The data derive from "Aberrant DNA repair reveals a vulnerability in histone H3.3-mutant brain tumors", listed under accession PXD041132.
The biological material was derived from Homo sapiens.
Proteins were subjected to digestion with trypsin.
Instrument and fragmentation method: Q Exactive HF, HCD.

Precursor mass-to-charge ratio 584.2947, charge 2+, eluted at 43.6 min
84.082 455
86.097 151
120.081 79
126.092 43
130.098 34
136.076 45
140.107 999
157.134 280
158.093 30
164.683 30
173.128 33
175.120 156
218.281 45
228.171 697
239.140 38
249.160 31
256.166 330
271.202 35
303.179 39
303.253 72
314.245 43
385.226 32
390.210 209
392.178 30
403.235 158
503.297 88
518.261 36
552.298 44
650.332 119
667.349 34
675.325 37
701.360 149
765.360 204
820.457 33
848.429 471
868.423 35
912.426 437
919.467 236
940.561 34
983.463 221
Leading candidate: K(+56.03)AFDM(+15.99)ISQR
Confidence in the match: moderate, 75%
Also possible: (+56.03)-KAFDM(+15.99)ISQR [very low, 10%]
Protein match: PDZ domain-containing protein GIPC1 (GIPC1, O14908)
Location: 216-224
Organism: Homo sapiens
Observed mass: 1166.575 Da
Labelled peaks (best match):
mz,ion
228.171,a(2)
848.429,y(7)-CH4SO
912.426,y(7)
256.166,b(2)
157.134,a(1)
919.467,y(8)-CH4SO
983.463,y(8)
390.210,y(3)
765.360,y(6)
403.235,b(3)
175.120,y(1)
86.097,immonium L/I
701.360,y(6)-CH4SO
650.332,y(5)
503.297,y(4)
120.081,immonium F
552.298,parent-CH4SO++
303.179,y(2)
239.140,b(2)-NH3
518.261,b(4)
385.226,b(3)-H2O
158.093,y(1)-NH3